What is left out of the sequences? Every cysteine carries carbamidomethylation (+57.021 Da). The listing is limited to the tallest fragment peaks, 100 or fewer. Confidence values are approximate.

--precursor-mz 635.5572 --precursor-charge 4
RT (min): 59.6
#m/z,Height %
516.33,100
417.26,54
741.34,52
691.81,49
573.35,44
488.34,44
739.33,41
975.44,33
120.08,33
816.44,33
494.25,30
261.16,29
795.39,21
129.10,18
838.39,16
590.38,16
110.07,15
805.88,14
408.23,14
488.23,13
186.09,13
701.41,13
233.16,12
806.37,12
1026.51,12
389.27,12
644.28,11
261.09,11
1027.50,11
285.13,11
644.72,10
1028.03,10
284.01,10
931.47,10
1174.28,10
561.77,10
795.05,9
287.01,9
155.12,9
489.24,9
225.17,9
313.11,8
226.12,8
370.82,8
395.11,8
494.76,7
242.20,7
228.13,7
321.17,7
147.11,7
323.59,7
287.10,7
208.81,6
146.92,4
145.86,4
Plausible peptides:
1) RIFVGQDNGAVMEFHVSEDFNK [0.99]
Modifications: none | Theoretical neutral mass: 2538.1962 Da | Intensity explained: 76% | Cleavages seen: 16 of 21 | Source protein: WD repeat and FYVE domain-containing protein 1 (WDFY1, Q8IWB7) | Location: 82-103 | Organism: Homo sapiens | Observed mass: 2538.200 Da | Stretches of unproven order: I2-F3, N8-G9, M12-E13, S17-D19
Labelled peaks:
ion	m/z
immonium H	110.07
immonium F	120.08
y1-H2O	129.10
y1	147.11
int. GQ	186.09
int. GAV	228.13
a2	242.20
int. ME	261.09
y2	261.16
int. FH	285.13
int. DNG	287.10
a3	389.27
y3	408.23
b3	417.26
y8++	488.23
a4	488.34
b9++	494.25
b4	516.33
y9++	561.77
b5	573.35
y11++	691.81
b6	701.41
y6	739.33
y12++	741.34
y21+++	795.05
y21+++ 13C	795.39
b7	816.44
y7	838.39
y8	975.44

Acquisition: Organism of origin: Homo sapiens. Proteins were proteolysed with trypsin. Fragmentation used: HCD.